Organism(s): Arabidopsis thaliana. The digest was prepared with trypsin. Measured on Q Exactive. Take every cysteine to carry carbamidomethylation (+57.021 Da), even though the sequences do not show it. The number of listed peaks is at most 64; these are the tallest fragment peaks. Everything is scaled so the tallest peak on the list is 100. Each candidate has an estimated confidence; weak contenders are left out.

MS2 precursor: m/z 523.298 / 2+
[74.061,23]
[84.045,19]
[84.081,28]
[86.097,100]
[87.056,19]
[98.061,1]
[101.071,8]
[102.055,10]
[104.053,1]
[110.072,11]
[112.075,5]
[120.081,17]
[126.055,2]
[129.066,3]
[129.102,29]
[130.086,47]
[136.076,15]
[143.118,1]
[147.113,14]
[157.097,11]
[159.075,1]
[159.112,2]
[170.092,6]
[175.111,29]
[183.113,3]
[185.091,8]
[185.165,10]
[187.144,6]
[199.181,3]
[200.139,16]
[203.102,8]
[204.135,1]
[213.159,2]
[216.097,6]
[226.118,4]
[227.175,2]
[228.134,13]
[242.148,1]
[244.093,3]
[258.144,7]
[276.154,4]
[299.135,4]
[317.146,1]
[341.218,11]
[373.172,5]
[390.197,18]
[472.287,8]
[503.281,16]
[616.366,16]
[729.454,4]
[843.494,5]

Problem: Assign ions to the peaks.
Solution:
L/I immonium: 86.097
y1-17: 130.086
y1-18: 129.102
K-17 immonium: 84.081
a1: 74.061
E-18 immonium: 84.045
N immonium: 87.056
y3: 390.197
y4: 503.281
y5: 616.366
int NI-28: 200.139
y1: 147.113
int NI: 228.134
int NIL: 341.218
E immonium: 102.055
b2-18: 185.091
b2: 203.102
y2-18: 258.144
int TN: 216.097
y7: 843.494
y3-17: 373.172
b3-18: 299.135
y2: 276.154
y6: 729.454
int IL-28: 199.181
int NE: 244.093
int IL: 227.175
b3: 317.146

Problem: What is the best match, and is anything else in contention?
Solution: TTNILLNEK
Certainty: 0.99
Other candidates: none close

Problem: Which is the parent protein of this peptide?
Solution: LRR receptor-like serine/threonine-protein kinase IOS1 (IOS1, Q9C8I6), residues 713 to 721 (shared; other genes: 3).

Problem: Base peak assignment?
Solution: That peak, m/z 86.097, is L/I immonium: the immonium ion of leucine or isoleucine.